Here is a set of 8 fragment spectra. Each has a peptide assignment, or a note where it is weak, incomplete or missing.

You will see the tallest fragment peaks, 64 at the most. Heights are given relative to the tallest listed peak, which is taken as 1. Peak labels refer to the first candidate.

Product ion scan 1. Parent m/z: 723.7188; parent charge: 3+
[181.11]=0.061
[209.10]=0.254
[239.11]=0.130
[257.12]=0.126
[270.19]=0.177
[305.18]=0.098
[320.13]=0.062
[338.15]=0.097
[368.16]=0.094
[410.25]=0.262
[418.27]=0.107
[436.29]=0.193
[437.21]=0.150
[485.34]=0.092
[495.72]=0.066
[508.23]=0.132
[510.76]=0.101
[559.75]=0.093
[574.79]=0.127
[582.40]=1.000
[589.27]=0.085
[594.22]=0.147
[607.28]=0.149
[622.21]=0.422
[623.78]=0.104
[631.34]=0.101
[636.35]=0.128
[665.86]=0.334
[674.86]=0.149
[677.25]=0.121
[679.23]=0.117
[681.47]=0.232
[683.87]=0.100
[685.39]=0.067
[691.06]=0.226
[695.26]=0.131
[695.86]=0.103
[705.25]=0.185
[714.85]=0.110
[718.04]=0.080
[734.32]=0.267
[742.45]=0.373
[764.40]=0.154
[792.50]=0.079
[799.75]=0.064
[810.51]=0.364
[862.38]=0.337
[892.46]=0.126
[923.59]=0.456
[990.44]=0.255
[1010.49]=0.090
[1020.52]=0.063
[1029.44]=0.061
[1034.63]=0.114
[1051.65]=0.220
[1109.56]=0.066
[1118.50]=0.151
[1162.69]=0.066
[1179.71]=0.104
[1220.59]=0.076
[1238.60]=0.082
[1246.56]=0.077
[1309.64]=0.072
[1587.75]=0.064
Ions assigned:
| m/z | ion |
|---|---|
| 485.34 | y4 |
| 582.40 | y5 +P |
| 681.47 | y6 +V |
| 810.51 | y7 +E |
| 923.59 | y8 +L |
| 1051.65 | y9 +Q |
| 1179.71 | y10 +Q |
| 270.19 | b2 +RL |
| 508.23 | b4 +S(ph)A |
| 734.32 | b6 +PE |
| 862.38 | b7 +Q |
| 990.44 | b8 +Q |
| 495.72 | b8^2 |
| 1118.50 | b9 +Q |
| 559.75 | b9^2 |
| 1246.56 | b10 +Q |
| 623.78 | b10^2 |
| 1587.75 | b13 +LEV |
| 792.50 | y7-18 |
| 1034.63 | y9-17 |
| 1162.69 | y10-17 |
| 410.25 | b4-98 |
| 636.35 | b6-98 |
| 764.40 | b7-98 |
| 892.46 | b8-98 |
| 1020.52 | b9-98 |
| 510.76 | b9-98^2 |
| 574.79 | b10-98^2 |
| 631.34 | b11-98^2 |
| 695.86 | b12-98^2 |
| 691.06 | precursor-98^3 |
| 718.04 | precursor-17^3 |
| 257.12 | internal QQ |
| 436.29 | internal PPLK |
Match: RLS(ph)APEQQQQLEVPPLKK
How sure: secure

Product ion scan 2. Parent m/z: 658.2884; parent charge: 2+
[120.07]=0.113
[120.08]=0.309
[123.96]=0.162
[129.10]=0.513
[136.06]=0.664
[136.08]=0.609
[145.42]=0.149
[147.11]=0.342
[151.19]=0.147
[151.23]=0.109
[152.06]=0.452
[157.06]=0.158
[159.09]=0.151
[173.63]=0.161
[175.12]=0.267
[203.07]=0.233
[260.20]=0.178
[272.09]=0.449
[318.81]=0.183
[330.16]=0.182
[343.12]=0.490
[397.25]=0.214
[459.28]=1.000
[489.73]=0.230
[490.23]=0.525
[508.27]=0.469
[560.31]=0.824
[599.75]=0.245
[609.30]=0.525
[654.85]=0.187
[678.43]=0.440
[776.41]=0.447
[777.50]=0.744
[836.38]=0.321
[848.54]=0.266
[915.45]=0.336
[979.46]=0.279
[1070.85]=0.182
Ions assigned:
| m/z | ion |
|---|---|
| 147.11 | y1 +K |
| 260.20 | y2 +L |
| 397.25 | y3 +H |
| 776.41 | y6 +S(ph)IV |
| 203.07 | b2 +SD |
| 129.10 | y1-18 |
| 678.43 | y6-98 |
| 777.50 | y7-98 |
| 848.54 | y8-98 |
| 508.27 | y9-98^2 |
| 272.09 | b3-98 |
| 343.12 | b4-98 |
| 609.30 | precursor-98^2 |
Match: SDS(ph)AVS(ph)IVHLK
How sure: secure

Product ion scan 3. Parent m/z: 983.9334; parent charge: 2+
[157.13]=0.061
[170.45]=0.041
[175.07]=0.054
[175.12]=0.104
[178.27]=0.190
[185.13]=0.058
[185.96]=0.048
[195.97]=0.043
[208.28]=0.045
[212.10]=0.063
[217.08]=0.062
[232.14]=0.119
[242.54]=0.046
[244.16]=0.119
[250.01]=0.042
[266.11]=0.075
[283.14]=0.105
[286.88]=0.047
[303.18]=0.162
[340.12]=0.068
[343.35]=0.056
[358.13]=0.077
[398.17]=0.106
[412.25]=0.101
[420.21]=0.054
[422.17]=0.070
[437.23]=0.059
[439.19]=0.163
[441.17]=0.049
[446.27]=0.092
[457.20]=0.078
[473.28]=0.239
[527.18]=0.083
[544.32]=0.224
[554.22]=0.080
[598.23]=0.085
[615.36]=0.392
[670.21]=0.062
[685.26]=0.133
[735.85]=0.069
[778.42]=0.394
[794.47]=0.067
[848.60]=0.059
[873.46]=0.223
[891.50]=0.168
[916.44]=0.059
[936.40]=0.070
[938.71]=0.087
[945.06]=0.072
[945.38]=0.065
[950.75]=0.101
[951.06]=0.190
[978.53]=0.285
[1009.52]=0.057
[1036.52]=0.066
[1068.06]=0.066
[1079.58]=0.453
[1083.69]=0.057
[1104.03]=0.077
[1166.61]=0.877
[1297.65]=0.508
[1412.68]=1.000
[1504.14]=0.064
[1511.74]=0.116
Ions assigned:
| m/z | ion |
|---|---|
| 175.12 | y1 +R |
| 232.14 | y2 +G |
| 303.18 | y3 +A |
| 473.28 | y5 +GL |
| 544.32 | y6 +A |
| 615.36 | y7 +A |
| 778.42 | y8 +Y |
| 891.50 | y9 +L |
| 978.53 | y10 +S |
| 1079.58 | y11 +T |
| 1166.61 | y12 +S |
| 1297.65 | y13 +M |
| 1412.68 | y14 +D |
| 1511.74 | y15 +V |
| 175.07 | b2 +SS |
| 670.21 | b6 |
| 358.13 | b4-98 |
| 457.20 | b5-98 |
| 157.13 | internal LA-28 |
| 185.13 | internal LA |
Match: SSS(ph)NVDMSTSLYAAGLAGR
How sure: favoured
Other contenders: S(ph)SSNVDMSTSLYAAGLAGR [outside chance]; SS(ph)SNVDMSTSLYAAGLAGR [outside chance]

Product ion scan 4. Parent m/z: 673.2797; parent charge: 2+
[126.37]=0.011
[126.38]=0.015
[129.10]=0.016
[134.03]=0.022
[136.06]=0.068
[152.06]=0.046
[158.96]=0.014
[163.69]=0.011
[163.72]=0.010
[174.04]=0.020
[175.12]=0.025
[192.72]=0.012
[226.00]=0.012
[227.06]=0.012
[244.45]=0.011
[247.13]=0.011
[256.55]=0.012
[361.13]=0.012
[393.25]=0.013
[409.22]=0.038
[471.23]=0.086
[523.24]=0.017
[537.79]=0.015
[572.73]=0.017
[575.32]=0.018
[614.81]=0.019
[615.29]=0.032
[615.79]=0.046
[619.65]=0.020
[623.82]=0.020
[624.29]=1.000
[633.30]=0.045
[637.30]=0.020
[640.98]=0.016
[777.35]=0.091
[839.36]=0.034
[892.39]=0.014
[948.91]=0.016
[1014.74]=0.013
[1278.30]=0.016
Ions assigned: no assignments
Match: none found

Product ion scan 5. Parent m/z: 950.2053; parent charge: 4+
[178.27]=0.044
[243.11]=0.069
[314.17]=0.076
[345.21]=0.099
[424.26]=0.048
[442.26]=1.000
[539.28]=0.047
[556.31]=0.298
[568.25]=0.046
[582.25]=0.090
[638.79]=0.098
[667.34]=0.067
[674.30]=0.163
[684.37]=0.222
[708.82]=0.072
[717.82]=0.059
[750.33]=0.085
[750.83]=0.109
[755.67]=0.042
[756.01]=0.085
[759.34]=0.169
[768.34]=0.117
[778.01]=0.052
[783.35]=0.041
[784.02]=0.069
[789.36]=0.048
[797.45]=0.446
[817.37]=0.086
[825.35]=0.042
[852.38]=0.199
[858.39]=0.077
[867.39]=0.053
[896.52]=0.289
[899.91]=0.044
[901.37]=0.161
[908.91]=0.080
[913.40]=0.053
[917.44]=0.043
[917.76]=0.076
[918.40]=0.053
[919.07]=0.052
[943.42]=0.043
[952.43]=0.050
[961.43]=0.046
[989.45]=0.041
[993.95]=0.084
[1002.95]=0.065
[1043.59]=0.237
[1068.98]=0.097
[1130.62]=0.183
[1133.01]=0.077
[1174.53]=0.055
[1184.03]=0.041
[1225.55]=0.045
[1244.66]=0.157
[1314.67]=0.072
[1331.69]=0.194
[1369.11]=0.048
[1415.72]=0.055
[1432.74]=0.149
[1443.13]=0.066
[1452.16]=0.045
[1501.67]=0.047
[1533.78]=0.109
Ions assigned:
| m/z | ion |
|---|---|
| 345.21 | y3 +PTK |
| 442.26 | y4 +P |
| 556.31 | y5 +N |
| 684.37 | y6 +Q |
| 797.45 | y7 +L |
| 896.52 | y8 +V |
| 1043.59 | y9 +F |
| 1130.62 | y10 +S |
| 1244.66 | y11 +N |
| 1331.69 | y12 +S |
| 1432.74 | y13 +T |
| 1533.78 | y14 +T |
| 825.35 | b7 |
| 582.25 | b10^2 +NSH |
| 638.79 | b11^2 +L |
| 674.30 | b12^2 +A |
| 717.82 | b13^2 +S |
| 768.34 | b14^2 +T |
| 867.39 | b16^2 +PT |
| 961.43 | b18^2 +TS |
| 1068.98 | b20^2 +TN |
| 1133.01 | b21^2 +Q |
| 755.67 | b21^3 |
| 789.36 | b22^3 +T |
| 919.07 | b26^3 |
| 424.26 | y4-18 |
| 539.28 | y5-17 |
| 667.34 | y6-17 |
| 1314.67 | y12-17 |
| 1415.72 | y13-17 |
| 708.82 | b13-18^2 |
| 759.34 | b14-18^2 |
| 858.39 | b16-18^2 |
| 908.91 | b17-18^2 |
| 952.43 | b18-18^2 |
| 1002.95 | b19-18^2 |
| 1174.53 | b22-18^2 |
| 1225.55 | b23-17^2 |
| 1369.11 | b26-18^2 |
| 1443.13 | b27-17^2 |
| 243.11 | internal NQ |
| 756.01 | b21^3 iso1 |
Match: KTSNS(ph)NLNSHLASTPTTSTNQTTSNSFVLQNPPTK
How sure: uncertain
Other contenders: KTS(ph)NSNLNSHLASTPTTSTNQTTSNSFVLQNPPTK [outside chance]; KT(ph)SNSNLNSHLASTPTTSTNQTTSNSFVLQNPPTK [outside chance]

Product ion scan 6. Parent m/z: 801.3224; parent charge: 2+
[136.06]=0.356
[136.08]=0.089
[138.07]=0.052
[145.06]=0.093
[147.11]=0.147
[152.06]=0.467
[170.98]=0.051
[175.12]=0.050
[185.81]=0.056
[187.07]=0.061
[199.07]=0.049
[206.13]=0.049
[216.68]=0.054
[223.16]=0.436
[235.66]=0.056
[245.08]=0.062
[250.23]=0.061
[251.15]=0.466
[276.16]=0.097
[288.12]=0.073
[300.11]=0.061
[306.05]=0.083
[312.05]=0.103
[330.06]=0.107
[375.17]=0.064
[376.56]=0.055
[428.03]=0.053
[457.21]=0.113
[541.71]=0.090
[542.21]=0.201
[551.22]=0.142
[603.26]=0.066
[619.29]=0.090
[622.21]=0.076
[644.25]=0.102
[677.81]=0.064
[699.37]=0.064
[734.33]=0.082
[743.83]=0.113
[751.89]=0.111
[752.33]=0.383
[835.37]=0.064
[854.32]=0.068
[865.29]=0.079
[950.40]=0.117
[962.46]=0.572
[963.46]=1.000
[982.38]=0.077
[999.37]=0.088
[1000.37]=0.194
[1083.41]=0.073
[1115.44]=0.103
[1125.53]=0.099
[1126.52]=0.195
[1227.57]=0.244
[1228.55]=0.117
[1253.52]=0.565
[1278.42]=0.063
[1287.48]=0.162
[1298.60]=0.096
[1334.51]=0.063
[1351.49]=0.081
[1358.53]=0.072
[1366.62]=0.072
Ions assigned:
| m/z | ion |
|---|---|
| 147.11 | y1 +K |
| 276.16 | y2 +E |
| 619.29 | y5 +DDL |
| 734.33 | y6 +D |
| 1351.49 | y11 |
| 251.15 | b2 +HI |
| 950.40 | y8-18 |
| 1253.52 | y11-98 |
| 1115.44 | b10-98 |
| 223.16 | a2 |
| 752.33 | precursor-98^2 |
Match: HIST(ph)DFSDDDLEK
How sure: uncertain
Other contenders: HISTDFS(ph)DDDLEK [outside chance]; HIS(ph)TDFSDDDLEK [outside chance]

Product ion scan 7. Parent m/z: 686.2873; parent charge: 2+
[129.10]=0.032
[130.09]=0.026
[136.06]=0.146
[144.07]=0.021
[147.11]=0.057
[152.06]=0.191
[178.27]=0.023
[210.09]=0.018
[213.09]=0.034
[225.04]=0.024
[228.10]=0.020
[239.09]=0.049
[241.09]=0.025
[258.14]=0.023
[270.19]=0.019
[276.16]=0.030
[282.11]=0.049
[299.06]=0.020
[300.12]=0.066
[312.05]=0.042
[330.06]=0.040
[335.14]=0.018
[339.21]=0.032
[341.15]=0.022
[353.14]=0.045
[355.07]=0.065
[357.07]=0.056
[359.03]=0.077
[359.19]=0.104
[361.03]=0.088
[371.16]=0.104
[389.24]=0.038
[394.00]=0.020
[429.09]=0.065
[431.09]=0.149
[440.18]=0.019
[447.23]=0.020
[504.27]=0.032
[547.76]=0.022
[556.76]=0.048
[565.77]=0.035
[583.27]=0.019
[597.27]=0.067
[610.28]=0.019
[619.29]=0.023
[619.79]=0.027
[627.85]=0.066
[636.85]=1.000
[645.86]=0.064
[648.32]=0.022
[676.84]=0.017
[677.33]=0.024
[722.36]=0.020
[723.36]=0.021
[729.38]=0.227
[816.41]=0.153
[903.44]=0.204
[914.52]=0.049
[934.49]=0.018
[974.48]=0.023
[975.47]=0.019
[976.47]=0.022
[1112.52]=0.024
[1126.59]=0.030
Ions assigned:
| m/z | ion |
|---|---|
| 147.11 | y1 +K |
| 276.16 | y2 +E |
| 389.24 | y3 +L |
| 504.27 | y4 +D |
| 729.38 | y6 +PQ |
| 816.41 | y7 +S |
| 903.44 | y8 +S |
| 974.48 | y9 +A |
| 144.07 | b1 +(ac)-T |
| 129.10 | y1-18 |
| 130.09 | y1-17 |
| 258.14 | y2-18 |
| 565.77 | y11-98^2 |
| 213.09 | b2-98 |
| 300.12 | b3-98 |
| 371.16 | b4-98 |
| 341.15 | internal PQD |
| 583.27 | internal PQDLE |
| 975.47 | y9 iso1 |
| 976.47 | y9 iso2 |
Match: (ac)-TS(ph)SASSPQDLEK
How sure: uncertain
Other contenders: (ac)-TSS(ph)ASSPQDLEK [uncertain]

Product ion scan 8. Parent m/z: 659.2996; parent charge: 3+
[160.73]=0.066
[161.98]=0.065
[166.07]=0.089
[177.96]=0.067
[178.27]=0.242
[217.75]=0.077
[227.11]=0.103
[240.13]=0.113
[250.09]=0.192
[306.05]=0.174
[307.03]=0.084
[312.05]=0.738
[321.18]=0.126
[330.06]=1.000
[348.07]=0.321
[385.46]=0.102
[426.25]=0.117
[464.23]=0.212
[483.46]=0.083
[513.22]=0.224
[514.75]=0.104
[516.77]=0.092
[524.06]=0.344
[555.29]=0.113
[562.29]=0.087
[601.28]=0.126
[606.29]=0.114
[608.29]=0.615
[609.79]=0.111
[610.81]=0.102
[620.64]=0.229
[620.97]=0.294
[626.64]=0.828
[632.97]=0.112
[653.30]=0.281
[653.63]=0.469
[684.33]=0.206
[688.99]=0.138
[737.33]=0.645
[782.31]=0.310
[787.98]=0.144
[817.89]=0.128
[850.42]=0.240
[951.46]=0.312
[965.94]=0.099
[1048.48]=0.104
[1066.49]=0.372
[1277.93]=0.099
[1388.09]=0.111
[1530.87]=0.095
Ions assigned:
| m/z | ion |
|---|---|
| 321.18 | y3 +SSK |
| 608.29 | y6 +GTE |
| 737.33 | y7 +E |
| 850.42 | y8 +L |
| 951.46 | y9 +T |
| 1066.49 | y10 +D |
| 782.31 | b6 |
| 513.22 | b8^2 +KD |
| 1048.48 | y10-18 |
| 817.89 | y15-98^2 |
| 227.11 | b2-17 |
| 426.25 | b4-98 |
| 555.29 | b5-98 |
| 684.33 | b6-98 |
| 464.23 | b8-98^2 |
| 514.75 | b9-98^2 |
| 626.64 | precursor-98^3 |
| 653.30 | precursor-18^3 |
| 653.63 | precursor-18^3 iso1 |
Match: SRS(ph)IEEKDTLEGTESSK
How sure: favoured
Other contenders: S(ph)RSIEEKDTLEGTESSK [outside chance]

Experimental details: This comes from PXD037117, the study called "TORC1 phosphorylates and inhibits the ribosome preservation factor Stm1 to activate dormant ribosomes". Organisms in this study: Saccharomyces cerevisiae and Homo sapiens. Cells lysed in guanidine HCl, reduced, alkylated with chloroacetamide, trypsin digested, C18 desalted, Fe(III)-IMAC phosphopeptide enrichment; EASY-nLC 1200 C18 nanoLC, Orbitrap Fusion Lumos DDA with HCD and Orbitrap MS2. MS/MS acquired on Orbitrap Fusion Lumos.